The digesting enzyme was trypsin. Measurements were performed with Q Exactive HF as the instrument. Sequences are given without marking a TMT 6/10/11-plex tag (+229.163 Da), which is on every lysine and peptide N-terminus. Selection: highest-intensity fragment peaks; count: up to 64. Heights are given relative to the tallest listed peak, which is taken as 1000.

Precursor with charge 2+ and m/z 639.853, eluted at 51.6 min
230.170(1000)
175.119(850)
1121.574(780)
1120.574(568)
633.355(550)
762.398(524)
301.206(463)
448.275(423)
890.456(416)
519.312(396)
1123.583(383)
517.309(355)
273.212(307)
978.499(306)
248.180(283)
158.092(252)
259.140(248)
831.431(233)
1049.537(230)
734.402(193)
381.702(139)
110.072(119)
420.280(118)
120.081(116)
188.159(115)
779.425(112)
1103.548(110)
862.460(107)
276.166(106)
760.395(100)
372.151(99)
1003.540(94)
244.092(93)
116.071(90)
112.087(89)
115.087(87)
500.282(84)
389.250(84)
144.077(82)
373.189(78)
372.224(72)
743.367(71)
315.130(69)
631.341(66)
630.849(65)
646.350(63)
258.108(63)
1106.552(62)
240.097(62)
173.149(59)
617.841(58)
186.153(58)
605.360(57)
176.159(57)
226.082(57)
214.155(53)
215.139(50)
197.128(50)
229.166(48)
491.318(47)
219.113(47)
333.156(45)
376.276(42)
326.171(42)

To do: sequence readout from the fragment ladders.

In neutral form, the 2+ precursor at m/z 639.853 has a mass of 1277.691 Da.

The y series goes from the C-terminus, and its starting value is water plus a proton (19.018):
y1 175.119: +156.101 = R
y2 276.166: +101.047 = T
y3 389.250: +113.084 = L/I
y4 517.309: +128.059 = Q
y5 646.350: +129.041 = E
y6 760.395: +114.045 = N
y7 831.431: +71.036 = A
y8 978.499: +147.068 = F
MH+ minus the last y ion: 300.20 = A with the terminal +229.16

b series, read from the N-terminus, beginning at a proton (1.007):
b1 301.206: +300.199 = A with the terminal +229.16
b2 448.275: +147.069 = F
b3 519.312: +71.037 = A
b4 633.355: +114.043 = N
b5 762.398: +129.043 = E
b6 890.456: +128.058 = Q
b7 1003.540: +113.084 = L/I
From the last b ion up to MH+ less water: 257.15 = possibly R + T (order not shown)

The assignment is AFANEQLTR, and calculation gives its mass as 1277.693 Da. These steps cannot tell L from I.

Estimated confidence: high, 99%
Annotated peaks:
230.170	tag ion
175.119	y1
633.355	b4
762.398	b5
301.206	b1
448.275	b2
890.456	b6
519.312	b3
517.309	y4
273.212	a1
978.499	y8
158.092	y1-NH3
259.140	y2-NH3
831.431	y7
734.402	a5
420.280	a2
120.081	Imm-F
862.460	a6
276.166	y2
760.395	y6
372.151	internal NEQ
1003.540	b7
244.092	internal NE
112.087	Imm-R-NH3
500.282	y4-NH3
389.250	y3
372.224	y3-NH3
743.367	y6-NH3
315.130	internal ANE
631.341	p-NH3++
630.849	p-H2O++
646.350	y5
258.108	internal EQ
240.097	internal EQ-H2O
605.360	a4
226.082	internal NE-H2O
215.139	internal LT
197.128	internal LT-H2O
491.318	a3
219.113	internal FA
333.156	internal FAN